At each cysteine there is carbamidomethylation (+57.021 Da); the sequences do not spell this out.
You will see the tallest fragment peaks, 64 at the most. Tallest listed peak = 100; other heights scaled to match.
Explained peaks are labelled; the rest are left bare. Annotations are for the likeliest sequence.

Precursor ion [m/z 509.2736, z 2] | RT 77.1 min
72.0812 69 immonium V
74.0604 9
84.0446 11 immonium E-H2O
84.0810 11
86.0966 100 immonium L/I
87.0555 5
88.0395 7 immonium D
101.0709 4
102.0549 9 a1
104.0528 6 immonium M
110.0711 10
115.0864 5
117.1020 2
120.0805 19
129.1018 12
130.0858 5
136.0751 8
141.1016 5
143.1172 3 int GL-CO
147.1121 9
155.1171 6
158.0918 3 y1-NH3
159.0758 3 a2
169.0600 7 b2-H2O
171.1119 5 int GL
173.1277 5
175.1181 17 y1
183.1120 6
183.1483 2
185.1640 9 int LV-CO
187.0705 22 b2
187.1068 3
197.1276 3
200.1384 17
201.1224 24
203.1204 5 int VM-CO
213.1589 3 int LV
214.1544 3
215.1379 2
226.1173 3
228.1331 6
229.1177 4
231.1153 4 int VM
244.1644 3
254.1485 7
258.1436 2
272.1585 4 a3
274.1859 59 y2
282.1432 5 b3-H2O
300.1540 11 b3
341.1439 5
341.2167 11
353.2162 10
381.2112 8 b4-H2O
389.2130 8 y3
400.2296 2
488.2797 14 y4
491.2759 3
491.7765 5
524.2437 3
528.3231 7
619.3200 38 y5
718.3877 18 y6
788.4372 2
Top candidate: EGLVMVDVR
Confidence: very high, 99%
Modifications: none
Monoisotopic mass: 1016.5325 Da
Precursor error: +0.2 ppm
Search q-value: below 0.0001
Source protein: Staphylococcal nuclease domain-containing protein (SND1, A0A671Z3A8)
Residues: 859-867
Species: Sparus aurata
Stretches of unproven order: E1-G2

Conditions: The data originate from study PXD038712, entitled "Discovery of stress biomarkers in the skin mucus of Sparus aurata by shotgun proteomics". Derived from Sparus aurata. Sample conditions: material: skin mucus; treatment: repeated net-handling. Protease: trypsin. Instrument: Q Exactive.